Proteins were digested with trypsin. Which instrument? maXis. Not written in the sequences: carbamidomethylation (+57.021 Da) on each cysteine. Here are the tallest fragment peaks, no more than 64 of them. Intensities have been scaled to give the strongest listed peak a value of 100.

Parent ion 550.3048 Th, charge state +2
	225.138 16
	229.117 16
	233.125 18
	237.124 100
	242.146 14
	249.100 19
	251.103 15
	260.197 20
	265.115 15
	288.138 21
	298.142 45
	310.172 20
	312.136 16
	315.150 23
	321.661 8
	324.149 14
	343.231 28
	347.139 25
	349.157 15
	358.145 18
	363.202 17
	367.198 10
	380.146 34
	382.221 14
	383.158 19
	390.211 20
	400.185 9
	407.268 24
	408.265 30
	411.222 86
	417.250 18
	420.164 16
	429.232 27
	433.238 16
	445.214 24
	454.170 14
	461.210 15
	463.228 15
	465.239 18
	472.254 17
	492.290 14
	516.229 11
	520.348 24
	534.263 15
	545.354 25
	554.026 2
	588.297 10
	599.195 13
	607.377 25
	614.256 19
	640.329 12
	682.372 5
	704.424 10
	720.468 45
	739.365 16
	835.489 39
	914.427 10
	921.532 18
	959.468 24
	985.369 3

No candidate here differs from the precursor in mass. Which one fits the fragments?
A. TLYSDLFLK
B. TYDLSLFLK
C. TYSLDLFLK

Answer: B
Counting the matched b and y ions gives 4 for A, 8 for B and 6 for C.

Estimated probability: 0.99
Identified fragments: 237.124 = a2; 260.197 = y2; 265.115 = b2; 380.146 = b3; 407.268 = y3; 429.232 = internal-DLSL; 520.348 = y4; 607.377 = y5; 720.468 = y6; 835.489 = y7